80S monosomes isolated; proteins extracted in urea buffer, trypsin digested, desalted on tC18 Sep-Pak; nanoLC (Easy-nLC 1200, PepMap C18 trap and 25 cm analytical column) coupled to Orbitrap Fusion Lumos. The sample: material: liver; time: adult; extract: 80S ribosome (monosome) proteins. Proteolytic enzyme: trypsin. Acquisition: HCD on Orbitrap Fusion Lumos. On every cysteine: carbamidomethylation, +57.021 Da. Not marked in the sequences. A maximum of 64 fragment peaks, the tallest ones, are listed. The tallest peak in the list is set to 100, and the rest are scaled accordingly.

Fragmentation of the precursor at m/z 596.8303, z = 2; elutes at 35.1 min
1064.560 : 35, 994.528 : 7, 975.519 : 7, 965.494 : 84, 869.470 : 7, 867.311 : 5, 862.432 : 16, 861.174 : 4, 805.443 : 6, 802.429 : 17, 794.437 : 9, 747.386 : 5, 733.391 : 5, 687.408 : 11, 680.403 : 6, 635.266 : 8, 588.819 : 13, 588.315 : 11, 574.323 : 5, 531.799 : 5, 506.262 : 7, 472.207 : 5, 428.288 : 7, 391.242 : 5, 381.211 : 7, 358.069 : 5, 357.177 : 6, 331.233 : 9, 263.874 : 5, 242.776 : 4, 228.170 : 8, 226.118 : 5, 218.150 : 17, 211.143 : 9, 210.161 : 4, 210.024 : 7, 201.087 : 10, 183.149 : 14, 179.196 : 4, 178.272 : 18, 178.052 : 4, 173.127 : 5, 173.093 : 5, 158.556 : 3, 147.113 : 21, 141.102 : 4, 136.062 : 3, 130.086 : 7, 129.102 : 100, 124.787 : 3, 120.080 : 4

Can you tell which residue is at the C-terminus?
Lysine, i.e. K.

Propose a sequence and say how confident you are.
KVYDLNEIAK (secure)

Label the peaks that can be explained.
y1-H2O 129.102
y1-NH3 130.086
y1 147.113
b2-H2O 210.161
b2-NH3 211.143
y2 218.150
b2 228.170
y3 331.233
internal-LNE 357.177
internal-DLNE 472.207
b4 506.262
y5 574.323
parent-NH3(2+) 588.315
parent-NH3(2+) isotope 588.819
y6 687.408
b6 733.391
y7 802.429
b7 862.432
y8 965.494
b8 975.519
y9 1064.560

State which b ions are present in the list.
b2, b4, b6, b7 and b8.